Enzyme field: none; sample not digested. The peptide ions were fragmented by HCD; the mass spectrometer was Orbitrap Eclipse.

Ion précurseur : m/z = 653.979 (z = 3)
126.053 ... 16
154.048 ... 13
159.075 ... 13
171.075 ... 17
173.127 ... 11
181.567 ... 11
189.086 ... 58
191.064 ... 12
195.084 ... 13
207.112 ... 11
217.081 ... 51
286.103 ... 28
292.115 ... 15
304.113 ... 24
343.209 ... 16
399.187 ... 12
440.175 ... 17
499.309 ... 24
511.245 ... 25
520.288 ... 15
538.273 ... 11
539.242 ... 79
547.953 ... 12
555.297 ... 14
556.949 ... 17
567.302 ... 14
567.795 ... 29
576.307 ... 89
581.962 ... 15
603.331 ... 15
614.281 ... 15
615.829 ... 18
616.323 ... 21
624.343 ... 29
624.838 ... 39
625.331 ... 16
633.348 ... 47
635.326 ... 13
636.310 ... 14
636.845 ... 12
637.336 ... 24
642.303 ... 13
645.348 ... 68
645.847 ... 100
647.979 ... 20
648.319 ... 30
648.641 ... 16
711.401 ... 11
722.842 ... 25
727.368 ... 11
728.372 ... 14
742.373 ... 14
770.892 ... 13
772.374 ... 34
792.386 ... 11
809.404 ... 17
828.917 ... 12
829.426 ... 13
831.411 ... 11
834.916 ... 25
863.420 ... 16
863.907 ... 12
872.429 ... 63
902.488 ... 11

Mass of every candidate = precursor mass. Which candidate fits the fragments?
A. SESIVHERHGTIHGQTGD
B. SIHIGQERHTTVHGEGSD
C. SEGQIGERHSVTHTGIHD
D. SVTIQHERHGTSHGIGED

A fits best. Series b and y, matched ions: 12 for A, 0 for B, 2 for C and 0 for D.

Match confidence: very strong, 99%
Ion assignments: {"189.086": "a2", "191.064": "y2", "217.081": "b2", "286.103": "b3-H2O", "292.115": "y3", "304.113": "b3", "399.187": "b4-H2O", "538.273": "b9(2+)", "635.326": "b6-H2O", "647.979": "parent-H2O(3+)", "648.319": "parent-H2O(3+)+i", "722.842": "y13(2+)", "742.373": "b13(2+)", "770.892": "b14(2+)", "772.374": "y14(2+)", "828.917": "y15(2+)", "829.426": "y15(2+)+i", "834.916": "b15(2+)", "863.420": "y16-H2O(2+)", "863.907": "y16-NH3(2+)", "872.429": "y16(2+)"}